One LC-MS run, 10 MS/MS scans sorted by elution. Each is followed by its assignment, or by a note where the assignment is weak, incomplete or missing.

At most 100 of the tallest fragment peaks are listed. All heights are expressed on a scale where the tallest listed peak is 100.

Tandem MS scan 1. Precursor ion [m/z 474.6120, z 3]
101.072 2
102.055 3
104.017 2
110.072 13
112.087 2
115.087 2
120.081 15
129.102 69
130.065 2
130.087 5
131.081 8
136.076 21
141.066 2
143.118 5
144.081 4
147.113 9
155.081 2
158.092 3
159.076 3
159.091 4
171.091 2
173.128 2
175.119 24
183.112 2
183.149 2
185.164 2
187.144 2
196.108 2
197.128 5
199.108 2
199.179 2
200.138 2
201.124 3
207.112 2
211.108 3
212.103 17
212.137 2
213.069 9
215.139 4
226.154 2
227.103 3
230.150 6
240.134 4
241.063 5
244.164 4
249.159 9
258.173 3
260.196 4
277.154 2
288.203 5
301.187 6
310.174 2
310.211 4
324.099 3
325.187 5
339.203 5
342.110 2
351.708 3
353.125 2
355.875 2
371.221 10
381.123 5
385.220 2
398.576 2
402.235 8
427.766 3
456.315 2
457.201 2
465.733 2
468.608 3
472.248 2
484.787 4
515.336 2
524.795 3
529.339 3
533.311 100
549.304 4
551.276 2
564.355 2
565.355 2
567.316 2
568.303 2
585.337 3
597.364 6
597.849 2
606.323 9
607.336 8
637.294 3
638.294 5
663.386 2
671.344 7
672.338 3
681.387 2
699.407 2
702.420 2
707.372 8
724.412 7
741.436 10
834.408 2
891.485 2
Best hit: (fo)-VTKPNIPEAIRR (0.55); VT(fo)KPNIPEAIRR (0.30)
The fragments leave the site open.
Protein match: Erlin-2 (Erlin2, Q8BFZ9)
Ions assigned for the leading candidate: 102.055 imm(E), 112.087 imm(R-NH3), 158.092 y_1-NH3, 175.119 y_1, 201.124 a_2, 211.108 b_2-H2O, 258.173 y_4++, 325.187 int. PNI, 339.203 b_3-H2O, 355.875 y_9+++, 371.221 y_6++, 398.576 y_10+++, 427.766 y_7++, 468.608 precursor-H2O+++, 484.787 y_8++, 515.336 y_4, 524.795 y_9-NH3++, 533.311 y_9++, 551.276 b_5-NH3, 568.303 b_5, 597.364 y_10++, 663.386 b_6-H2O, 681.387 b_6, 724.412 y_6-NH3, 741.436 y_6

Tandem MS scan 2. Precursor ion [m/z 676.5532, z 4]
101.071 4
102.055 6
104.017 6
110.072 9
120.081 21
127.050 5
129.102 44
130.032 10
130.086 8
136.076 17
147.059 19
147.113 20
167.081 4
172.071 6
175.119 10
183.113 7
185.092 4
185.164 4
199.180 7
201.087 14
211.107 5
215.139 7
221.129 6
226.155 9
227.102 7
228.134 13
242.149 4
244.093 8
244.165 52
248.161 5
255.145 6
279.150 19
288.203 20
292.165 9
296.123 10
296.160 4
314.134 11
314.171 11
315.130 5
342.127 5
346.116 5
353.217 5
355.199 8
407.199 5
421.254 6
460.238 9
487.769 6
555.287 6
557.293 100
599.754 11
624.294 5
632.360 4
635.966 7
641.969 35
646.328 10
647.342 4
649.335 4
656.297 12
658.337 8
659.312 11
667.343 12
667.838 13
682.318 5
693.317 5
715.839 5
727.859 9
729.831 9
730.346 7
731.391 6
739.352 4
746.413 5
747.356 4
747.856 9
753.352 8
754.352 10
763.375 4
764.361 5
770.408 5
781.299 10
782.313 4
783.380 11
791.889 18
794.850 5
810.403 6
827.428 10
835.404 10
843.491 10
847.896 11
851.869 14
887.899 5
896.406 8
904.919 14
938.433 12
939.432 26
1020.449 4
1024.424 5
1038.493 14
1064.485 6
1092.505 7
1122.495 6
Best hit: YKDSAQKDDM(ox)IFEDC(pam)GNVPSEPK (0.90)
Monoisotopic mass: 2702.1840 Da
Share of listed intensity explained: 43%
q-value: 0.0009
Protein match: Sodium/potassium-transporting ATPase subunit beta-1 (Atp1b1, P14094)
Residues the ladder does not order: Y1-K2, D3-Q6, K7-M10, E13-D14, S20-E21
Ions assigned: 101.071 imm(Q), 102.055 imm(E), 120.081 imm(F), 129.102 y_1-H2O, 130.086 y_1-NH3, 136.076 imm(Y), 147.113 y_1, 226.155 y_2-H2O, 244.165 y_2, 279.150 y_5++, 292.165 b_2, 296.123 int. PSE-H2O, 314.134 int. PSE, 346.116 int. C(pam)GN, 355.199 y_3-H2O, 460.238 y_4, 557.293 y_5, 599.754 b_10++, 656.297 b_11++, 693.317 b_6, 729.831 b_12++, 753.352 y_13++, 770.408 y_7, 810.403 y_8-NH3, 827.428 y_8, 851.869 b_14++, 1024.424 b_17++, 1122.495 b_19++

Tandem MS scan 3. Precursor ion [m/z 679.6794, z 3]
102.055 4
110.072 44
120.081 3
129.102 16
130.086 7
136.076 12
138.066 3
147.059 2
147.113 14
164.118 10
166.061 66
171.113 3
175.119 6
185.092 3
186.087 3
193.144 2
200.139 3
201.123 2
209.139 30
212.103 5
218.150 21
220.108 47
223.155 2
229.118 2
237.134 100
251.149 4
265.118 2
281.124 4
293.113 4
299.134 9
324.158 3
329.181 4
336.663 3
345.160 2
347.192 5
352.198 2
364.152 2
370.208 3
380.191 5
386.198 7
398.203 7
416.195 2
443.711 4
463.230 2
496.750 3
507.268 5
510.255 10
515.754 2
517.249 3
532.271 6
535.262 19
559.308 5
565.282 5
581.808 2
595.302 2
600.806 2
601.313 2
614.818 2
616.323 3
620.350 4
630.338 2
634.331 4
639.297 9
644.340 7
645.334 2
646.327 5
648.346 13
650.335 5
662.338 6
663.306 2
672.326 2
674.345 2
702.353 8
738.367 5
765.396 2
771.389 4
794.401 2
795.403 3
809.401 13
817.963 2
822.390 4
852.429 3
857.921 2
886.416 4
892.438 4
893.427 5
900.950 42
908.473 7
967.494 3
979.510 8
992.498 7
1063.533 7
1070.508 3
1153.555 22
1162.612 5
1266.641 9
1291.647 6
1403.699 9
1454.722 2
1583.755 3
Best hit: VHPNSVHIC(pam)AVAVEYEAK (0.90)
Monoisotopic mass: 2036.0149 Da
Share of listed intensity explained: 66%
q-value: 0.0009
Protein match: NADPH--cytochrome P450 reductase (Por, P37040)
Residues the ladder does not order: V1-H2
Ions assigned: 102.055 imm(E), 110.072 imm(H), 129.102 y_1-H2O, 130.086 y_1-NH3, 136.076 imm(Y), 147.113 y_1, 171.113 int. AV, 200.139 y_2-H2O, 201.123 y_2-NH3, 209.139 a_2, 212.103 int. PN, 218.150 y_2, 223.155 int. HI-CO, 229.118 int. VE, 237.134 b_2, 251.149 int. HI, 265.118 int. EY-CO, 281.124 int. PNS-H2O, 293.113 int. EY, 299.134 int. PNS, 329.181 y_3-H2O, 345.160 int. C(pam)AV, 347.192 y_3, 364.152 int. YEA, 386.198 b_7++, 398.203 int. PNSV, 416.195 int. C(pam)AVA, 507.268 a_5, 510.255 y_4, 517.249 b_5-H2O, 535.262 b_5, 565.282 b_10++, 614.818 b_11++, 616.323 b_6-H2O, 634.331 b_6, 639.297 y_5, 648.346 int. PNSVHI, 650.335 b_12++, 702.353 y_12++, 738.367 y_6, 771.389 b_7, 795.403 y_14++, 809.401 y_7, 852.429 y_15++, 892.438 y_16-NH3++, 900.950 y_16++, 908.473 y_8, 979.510 y_9, 1153.555 y_10, 1266.641 y_11, 1403.699 y_12

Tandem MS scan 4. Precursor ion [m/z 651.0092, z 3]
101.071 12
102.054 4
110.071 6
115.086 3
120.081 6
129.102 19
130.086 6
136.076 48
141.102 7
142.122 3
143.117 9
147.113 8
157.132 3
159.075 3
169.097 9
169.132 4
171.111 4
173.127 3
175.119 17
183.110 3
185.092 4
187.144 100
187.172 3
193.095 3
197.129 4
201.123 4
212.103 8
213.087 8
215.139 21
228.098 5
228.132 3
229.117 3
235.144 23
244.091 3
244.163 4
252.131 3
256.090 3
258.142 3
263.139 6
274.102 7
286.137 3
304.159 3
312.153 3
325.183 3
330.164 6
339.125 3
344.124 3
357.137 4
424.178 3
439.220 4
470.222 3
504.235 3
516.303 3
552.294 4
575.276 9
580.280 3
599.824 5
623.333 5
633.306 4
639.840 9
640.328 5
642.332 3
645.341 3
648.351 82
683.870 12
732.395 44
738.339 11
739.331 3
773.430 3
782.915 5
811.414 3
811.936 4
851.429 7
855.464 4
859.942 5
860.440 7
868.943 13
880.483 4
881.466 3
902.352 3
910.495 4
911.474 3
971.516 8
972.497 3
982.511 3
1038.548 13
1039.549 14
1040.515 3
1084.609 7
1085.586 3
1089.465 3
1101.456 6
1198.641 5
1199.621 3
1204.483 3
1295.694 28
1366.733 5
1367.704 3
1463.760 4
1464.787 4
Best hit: TLDGTPAPNID(-h2o)KTELVER (0.45); TLDGTPAPNIDKT(-h2o)ELVER (0.25); TLDGTPAPNIDKTE(-h2o)LVER (0.10)
The fragments leave the site open.
Protein match: Aminopeptidase N (Anpep, P97449)
Ions assigned for the leading candidate: 102.054 imm(E), 141.102 int. PA-CO, 159.075 int. GT, 169.097 int. PA, 175.119 y_1, 187.144 a_2, 197.129 b_2-H2O, 201.123 int. LD-CO, 212.103 int. PN, 215.139 b_2, 228.132 int. NI, 229.117 int. LD, 256.090 int. DGT-H2O, 274.102 int. DGT, 304.159 y_2, 312.153 b_3-H2O, 330.164 b_3, 470.222 b_5-H2O, 599.824 y_10++, 639.840 y_11-NH3++, 648.351 y_11++, 683.870 y_12++, 732.395 y_13++, 782.915 y_14++, 859.942 y_16-H2O++, 860.440 y_16-H2O++ isotope, 868.943 y_16++, 971.516 y_8, 1198.641 y_10, 1295.694 y_11, 1366.733 y_12

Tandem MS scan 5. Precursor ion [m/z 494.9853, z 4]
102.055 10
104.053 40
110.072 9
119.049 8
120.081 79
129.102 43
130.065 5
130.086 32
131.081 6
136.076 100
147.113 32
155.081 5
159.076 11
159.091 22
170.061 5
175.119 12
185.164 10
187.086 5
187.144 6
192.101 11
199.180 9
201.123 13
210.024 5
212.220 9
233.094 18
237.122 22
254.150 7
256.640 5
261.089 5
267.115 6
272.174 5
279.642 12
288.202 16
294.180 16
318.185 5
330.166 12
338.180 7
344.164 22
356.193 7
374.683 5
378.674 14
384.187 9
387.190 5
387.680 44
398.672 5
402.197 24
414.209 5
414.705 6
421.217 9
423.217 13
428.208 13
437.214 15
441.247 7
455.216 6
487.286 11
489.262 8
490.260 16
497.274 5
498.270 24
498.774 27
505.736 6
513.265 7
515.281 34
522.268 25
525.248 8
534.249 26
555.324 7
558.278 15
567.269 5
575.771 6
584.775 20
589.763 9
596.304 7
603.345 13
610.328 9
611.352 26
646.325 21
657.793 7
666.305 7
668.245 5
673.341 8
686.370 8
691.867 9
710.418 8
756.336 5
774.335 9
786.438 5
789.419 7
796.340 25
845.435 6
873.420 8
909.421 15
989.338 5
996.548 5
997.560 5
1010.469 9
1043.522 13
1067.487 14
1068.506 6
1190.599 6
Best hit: KGTDIMYTGTLDC(cam)W(diox)RK (0.85)
Monoisotopic mass: 1975.9132 Da
Share of listed intensity explained: 40%
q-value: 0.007
Protein match: ADP/ATP translocase 2 (Slc25a5, P51881)
Residues the ladder does not order: K1-D4, D12-R15
Ions assigned: 104.053 imm(M), 129.102 y_1-H2O, 130.086 y_1-NH3, 136.076 imm(Y), 147.113 y_1, 159.091 imm(W), 330.166 int. TDI, 384.187 b_4-H2O, 387.190 int. GTDI, 398.672 y_5++, 402.197 b_4, 455.216 y_6++, 487.286 a_5, 497.274 b_5-H2O, 505.736 y_7++, 515.281 b_5, 525.248 y_8-H2O++, 534.249 y_8++, 575.771 y_9-H2O++, 584.775 y_9++, 646.325 b_6, 657.793 y_10-NH3++, 666.305 y_10++, 796.340 y_5, 909.421 y_6, 1010.469 y_7, 1067.487 y_8, 1068.506 b_10

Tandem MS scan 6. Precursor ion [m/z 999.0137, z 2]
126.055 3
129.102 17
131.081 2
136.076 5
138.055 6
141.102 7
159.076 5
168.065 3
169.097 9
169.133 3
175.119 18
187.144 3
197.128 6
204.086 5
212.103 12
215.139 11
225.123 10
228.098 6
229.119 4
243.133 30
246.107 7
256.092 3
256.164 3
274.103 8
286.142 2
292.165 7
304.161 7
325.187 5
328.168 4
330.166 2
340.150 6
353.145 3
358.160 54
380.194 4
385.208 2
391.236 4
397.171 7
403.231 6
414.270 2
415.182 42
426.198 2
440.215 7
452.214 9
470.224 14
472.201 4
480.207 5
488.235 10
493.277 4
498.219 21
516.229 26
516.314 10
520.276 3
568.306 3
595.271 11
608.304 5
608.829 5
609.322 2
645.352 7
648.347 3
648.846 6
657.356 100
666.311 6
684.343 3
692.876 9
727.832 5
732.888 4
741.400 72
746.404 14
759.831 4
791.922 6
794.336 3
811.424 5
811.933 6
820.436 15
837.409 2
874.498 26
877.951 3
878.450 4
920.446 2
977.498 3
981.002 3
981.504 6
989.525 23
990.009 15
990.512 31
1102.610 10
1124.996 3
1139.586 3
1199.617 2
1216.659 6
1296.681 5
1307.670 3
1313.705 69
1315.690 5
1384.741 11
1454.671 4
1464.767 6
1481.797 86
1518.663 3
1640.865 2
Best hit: (fo)-TLDGTPAPNIDKTELVER (0.85)
Monoisotopic mass: 1996.0113 Da
Share of listed intensity explained: 83%
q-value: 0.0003
Protein match: Aminopeptidase N (Anpep, P97449)
Residues the ladder does not order: T1-L2
Ions assigned: 131.081 int. GT-CO, 141.102 int. PA-CO, 159.076 int. GT, 169.097 int. PA, 175.119 y_1, 212.103 int. PN, 215.139 a_2, 225.123 b_2-H2O, 229.119 int. LD, 243.133 b_2, 256.092 int. DGT-H2O, 274.103 int. DGT, 286.142 int. LDG, 304.161 y_2, 325.187 int. PNI, 330.166 a_3, 340.150 b_3-H2O, 358.160 b_3, 380.194 int. PAPN, 397.171 b_4-H2O, 403.231 y_3, 415.182 b_4, 440.215 int. PNID, 488.235 a_5, 493.277 int. PAPNI, 498.219 b_5-H2O, 516.229 b_5, 516.314 y_4, 568.306 int. PNIDK, 595.271 b_6-H2O, 608.304 int. PAPNID, 608.829 y_10++, 645.352 y_5, 648.347 y_11-H2O++, 648.846 y_11-NH3++, 657.356 y_11++, 666.311 b_7-H2O, 692.876 y_12++, 732.888 y_13-NH3++, 741.400 y_13++, 746.404 y_6, 791.922 y_14++, 811.424 y_15-H2O++, 811.933 y_15-H2O++ isotope, 820.436 y_15++, 874.498 y_7, 877.951 y_16++, 878.450 y_16++ isotope, 989.525 y_8, 990.009 precursor-H2O++, 990.512 precursor-H2O++ isotope, 1102.610 y_9, 1199.617 y_10-NH3, 1216.659 y_10, 1296.681 y_11-NH3, 1313.705 y_11, 1384.741 y_12, 1464.767 y_13-NH3, 1481.797 y_13

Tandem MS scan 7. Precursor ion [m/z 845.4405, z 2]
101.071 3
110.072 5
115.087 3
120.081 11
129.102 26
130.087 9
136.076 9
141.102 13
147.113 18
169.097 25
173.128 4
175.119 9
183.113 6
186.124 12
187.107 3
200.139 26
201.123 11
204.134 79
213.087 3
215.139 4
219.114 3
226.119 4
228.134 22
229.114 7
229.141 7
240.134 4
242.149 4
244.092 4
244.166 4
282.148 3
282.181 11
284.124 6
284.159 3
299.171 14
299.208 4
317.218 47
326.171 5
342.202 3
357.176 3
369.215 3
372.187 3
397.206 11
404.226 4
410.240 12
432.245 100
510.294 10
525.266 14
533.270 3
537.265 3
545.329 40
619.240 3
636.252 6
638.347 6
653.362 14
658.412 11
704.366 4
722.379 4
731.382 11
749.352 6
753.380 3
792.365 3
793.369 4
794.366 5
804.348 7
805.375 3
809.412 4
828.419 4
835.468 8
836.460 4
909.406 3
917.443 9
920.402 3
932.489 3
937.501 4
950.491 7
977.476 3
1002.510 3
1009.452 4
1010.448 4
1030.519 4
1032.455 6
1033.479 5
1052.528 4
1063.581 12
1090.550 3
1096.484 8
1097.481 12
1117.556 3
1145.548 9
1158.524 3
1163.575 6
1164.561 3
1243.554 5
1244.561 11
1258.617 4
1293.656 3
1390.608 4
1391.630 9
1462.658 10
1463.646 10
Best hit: LDPALQDKC(triox)LIDLGK (0.90)
Monoisotopic mass: 1688.8655 Da
Share of listed intensity explained: 61%
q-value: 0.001
Protein match: Golgi apparatus protein 1 (Glg1, Q61543)
Residues the ladder does not order: L1-D2
Ions assigned: 101.071 imm(Q), 129.102 y_1-H2O, 130.087 y_1-NH3, 141.102 int. PA-CO, 147.113 y_1, 169.097 int. PA, 186.124 y_2-H2O, 187.107 y_2-NH3, 201.123 a_2, 204.134 y_2, 213.087 int. DP, 242.149 int. LQ, 244.092 int. QD, 282.181 int. PAL, 284.124 int. DPA, 299.208 y_3-H2O, 317.218 y_3, 326.171 b_3, 342.202 int. LID, 357.176 int. LQD, 369.215 a_4, 372.187 int. QDK, 397.206 b_4, 410.240 int. PALQ, 432.245 y_4, 510.294 b_5, 525.266 int. PALQD, 545.329 y_5, 638.347 b_6, 653.362 int. PALQDK, 658.412 y_6, 722.379 y_13-H2O++, 731.382 y_13++, 753.380 b_7, 809.412 y_7, 937.501 y_8, 1032.455 b_9, 1052.528 y_9, 1117.556 a_10, 1145.548 b_10, 1293.656 y_11

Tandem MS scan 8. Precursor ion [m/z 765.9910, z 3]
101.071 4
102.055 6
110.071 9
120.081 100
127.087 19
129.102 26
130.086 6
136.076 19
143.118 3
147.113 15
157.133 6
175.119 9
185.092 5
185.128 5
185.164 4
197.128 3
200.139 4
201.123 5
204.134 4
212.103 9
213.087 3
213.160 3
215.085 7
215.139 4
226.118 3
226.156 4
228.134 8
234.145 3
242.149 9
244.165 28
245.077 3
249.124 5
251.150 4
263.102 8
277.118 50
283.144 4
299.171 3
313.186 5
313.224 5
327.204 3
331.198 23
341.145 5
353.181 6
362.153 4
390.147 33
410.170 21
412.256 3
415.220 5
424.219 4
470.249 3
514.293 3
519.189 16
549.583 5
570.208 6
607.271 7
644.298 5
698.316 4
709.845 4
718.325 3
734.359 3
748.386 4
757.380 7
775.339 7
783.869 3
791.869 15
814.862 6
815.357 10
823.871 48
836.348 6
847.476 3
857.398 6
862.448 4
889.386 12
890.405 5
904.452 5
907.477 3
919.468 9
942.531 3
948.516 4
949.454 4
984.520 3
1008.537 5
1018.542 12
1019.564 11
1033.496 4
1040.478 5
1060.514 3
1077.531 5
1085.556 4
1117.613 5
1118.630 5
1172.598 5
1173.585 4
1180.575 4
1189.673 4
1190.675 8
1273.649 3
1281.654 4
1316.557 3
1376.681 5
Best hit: C(pyrocam)VFEMPNENDKLNDM(ox)EPSK (0.70)
Ions assigned: 102.055 imm(E), 120.081 imm(F), 129.102 y_1-H2O, 130.086 y_1-NH3, 147.113 y_1, 215.085 a_2, 234.145 y_2, 313.186 y_3-H2O, 331.198 y_3, 341.145 int. PNE, 362.153 a_3, 390.147 b_3, 410.170 y_7-NH3++, 519.189 b_4, 607.271 y_5, 718.325 y_12++, 775.339 y_13++, 791.869 y_14-CH4SO++, 814.862 y_14-H2O++, 815.357 y_14-NH3++, 823.871 y_14++, 836.348 y_7, 889.386 y_15++, 1060.514 y_9-NH3, 1077.531 y_9

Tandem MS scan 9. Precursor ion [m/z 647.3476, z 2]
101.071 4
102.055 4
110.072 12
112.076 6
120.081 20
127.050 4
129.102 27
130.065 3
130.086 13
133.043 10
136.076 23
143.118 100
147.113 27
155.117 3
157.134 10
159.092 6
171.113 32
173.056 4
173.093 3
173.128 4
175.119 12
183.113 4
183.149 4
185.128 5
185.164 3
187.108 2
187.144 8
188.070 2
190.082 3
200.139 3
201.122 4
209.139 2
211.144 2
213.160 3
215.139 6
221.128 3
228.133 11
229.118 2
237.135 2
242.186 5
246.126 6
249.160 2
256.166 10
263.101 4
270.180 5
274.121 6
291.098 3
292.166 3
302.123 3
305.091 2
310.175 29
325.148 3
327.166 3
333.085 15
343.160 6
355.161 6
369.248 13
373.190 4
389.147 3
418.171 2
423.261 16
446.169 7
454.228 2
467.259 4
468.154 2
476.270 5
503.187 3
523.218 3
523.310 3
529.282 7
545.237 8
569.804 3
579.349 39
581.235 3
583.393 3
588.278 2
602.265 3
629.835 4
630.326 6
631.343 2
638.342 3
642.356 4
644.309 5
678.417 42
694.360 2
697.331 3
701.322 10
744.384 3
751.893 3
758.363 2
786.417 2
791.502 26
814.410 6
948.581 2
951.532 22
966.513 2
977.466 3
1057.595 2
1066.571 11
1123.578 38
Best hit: GLGDC(cam)LVK(fo)IYK (0.90)
Monoisotopic mass: 1292.6799 Da
Share of listed intensity explained: 68%
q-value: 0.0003
Protein match: ADP/ATP translocase 2 (Slc25a5, P51881)
Residues the ladder does not order: G1-L2
Ions assigned: 129.102 y_1-H2O, 130.086 y_1-NH3, 133.043 imm(C(cam)), 136.076 imm(Y), 143.118 a_2, 147.113 y_1, 171.113 b_2, 173.056 int. GD, 185.164 int. LV-CO, 200.139 a_3, 213.160 int. LV, 228.133 b_3, 242.186 int. K(fo)I-CO, 246.126 int. C(cam)L-CO, 256.166 int. VK(fo), 270.180 int. K(fo)I, 274.121 int. C(cam)L, 292.166 y_2-H2O, 310.175 y_2, 325.148 b_4-H2O, 333.085 int. GDC(cam), 343.160 b_4, 369.248 int. LVK(fo), 373.190 int. C(cam)LV, 389.147 int. DC(cam)L, 423.261 y_3, 446.169 int. LGDC(cam), 476.270 y_7++, 503.187 b_5, 529.282 int. C(cam)LVK(fo), 579.349 y_4, 638.342 precursor-H2O++, 678.417 y_5, 697.331 b_7-H2O, 791.502 y_6, 951.532 y_7, 966.513 b_9-H2O, 1123.578 y_9

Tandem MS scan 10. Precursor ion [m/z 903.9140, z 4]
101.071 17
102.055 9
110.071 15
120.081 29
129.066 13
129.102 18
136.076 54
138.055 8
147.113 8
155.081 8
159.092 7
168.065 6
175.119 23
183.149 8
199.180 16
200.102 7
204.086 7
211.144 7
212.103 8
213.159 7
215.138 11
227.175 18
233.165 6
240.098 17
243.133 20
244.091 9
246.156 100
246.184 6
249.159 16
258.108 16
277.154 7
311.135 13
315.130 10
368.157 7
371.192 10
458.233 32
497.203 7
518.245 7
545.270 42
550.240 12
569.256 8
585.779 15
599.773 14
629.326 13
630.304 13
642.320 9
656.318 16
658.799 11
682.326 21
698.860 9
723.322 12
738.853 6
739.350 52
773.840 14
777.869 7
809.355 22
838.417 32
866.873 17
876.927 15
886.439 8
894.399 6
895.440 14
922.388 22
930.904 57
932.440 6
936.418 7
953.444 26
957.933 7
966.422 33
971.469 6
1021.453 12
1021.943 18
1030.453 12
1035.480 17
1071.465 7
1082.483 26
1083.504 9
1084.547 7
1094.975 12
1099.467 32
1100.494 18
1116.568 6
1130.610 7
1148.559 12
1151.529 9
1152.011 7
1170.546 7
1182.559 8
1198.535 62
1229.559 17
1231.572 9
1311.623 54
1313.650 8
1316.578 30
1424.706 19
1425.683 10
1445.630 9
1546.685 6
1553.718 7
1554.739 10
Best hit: FLSEHP(ox)GGEEVLLEQAGADATESFEDVGHSPDAR (0.70)
Ions assigned: 101.071 imm(Q), 102.055 imm(E), 110.071 imm(H), 120.081 imm(F), 129.066 int. AG, 175.119 y_1, 199.180 int. LL-CO, 200.102 int. QA, 213.159 int. VL, 215.138 int. LE-CO, 227.175 int. LL, 233.165 a_2, 240.098 int. EQ-H2O, 243.133 int. LE, 244.091 int. GGE, 246.156 y_2, 258.108 int. EQ, 315.130 int. AGAD, 371.192 int. LEQ, 458.233 y_4, 545.270 y_5, 550.240 b_10++, 599.773 b_11++, 656.318 b_12++, 658.799 y_12++, 682.326 y_6, 723.322 y_13++, 739.350 y_7, 773.840 y_14++, 809.355 y_15++, 838.417 y_8, 866.873 y_16++, 876.927 b_16++, 922.388 y_18-NH3++, 930.904 y_18++, 932.440 b_18-NH3++, 936.418 y_9-NH3, 953.444 y_9, 966.422 y_19++, 1021.453 y_20-H2O++, 1021.943 y_20-NH3++, 1030.453 y_20++, 1082.483 y_10, 1094.975 y_21++, 1099.467 b_10, 1151.529 y_22++, 1170.546 a_11, 1198.535 b_11, 1229.559 y_11, 1311.623 b_12, 1316.578 y_12, 1424.706 b_13, 1445.630 y_13, 1546.685 y_14

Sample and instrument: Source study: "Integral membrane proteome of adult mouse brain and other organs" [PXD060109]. Organism(s): Mus musculus. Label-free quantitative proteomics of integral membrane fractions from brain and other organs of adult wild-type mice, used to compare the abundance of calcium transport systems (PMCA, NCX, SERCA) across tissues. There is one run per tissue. The sample: genotype: wild type; material: intestine; extract: integral membrane fraction (carbonate-extracted); time: adult. Proteins were subjected to digestion with trypsin.